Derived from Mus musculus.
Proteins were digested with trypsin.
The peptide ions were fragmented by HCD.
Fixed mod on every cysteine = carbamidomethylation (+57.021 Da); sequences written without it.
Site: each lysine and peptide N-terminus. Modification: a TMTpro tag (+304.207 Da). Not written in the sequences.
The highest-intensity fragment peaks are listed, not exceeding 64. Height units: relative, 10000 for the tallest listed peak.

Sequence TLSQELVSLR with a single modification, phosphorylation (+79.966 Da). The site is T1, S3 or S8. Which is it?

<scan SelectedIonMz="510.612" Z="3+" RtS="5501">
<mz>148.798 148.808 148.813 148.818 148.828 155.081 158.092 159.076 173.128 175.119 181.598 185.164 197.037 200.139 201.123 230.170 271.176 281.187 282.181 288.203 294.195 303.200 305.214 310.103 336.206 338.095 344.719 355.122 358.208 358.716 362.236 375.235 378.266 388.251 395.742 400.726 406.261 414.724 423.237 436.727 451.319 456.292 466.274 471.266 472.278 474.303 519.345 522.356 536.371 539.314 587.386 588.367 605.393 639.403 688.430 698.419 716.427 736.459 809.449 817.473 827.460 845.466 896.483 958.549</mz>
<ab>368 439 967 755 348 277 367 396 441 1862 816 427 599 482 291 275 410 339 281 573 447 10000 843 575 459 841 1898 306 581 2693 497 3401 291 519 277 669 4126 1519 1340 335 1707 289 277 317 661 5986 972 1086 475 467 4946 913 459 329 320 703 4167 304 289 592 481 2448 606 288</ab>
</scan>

S3 carries the modification: TLS[Phospho]QELVSLR. It is S3, and not T1, that fits b1 at 406.261 and b2 at 519.345. On the basis of y3 at 375.235, y4 at 474.303 and y5 at 587.386, the site that fits is S3, not S8.

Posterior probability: 99%
Assignments:
158.09	y1-NH3
173.13	int. SL-CO
175.12	y1
201.12	int. SL
271.18	y2-NH3
288.20	y2
294.20	y5++
305.21	cleaved tag
358.21	y3-NH3
358.72	y6++
375.24	y3
378.27	a1
406.26	b1
456.29	y4-H2O
474.30	y4
519.35	b2
587.39	y5
588.37	b3-H3PO4
698.42	y6-H2O
716.43	y6
827.46	y7-NH3
845.47	b5-H3PO4
958.55	b6-H3PO4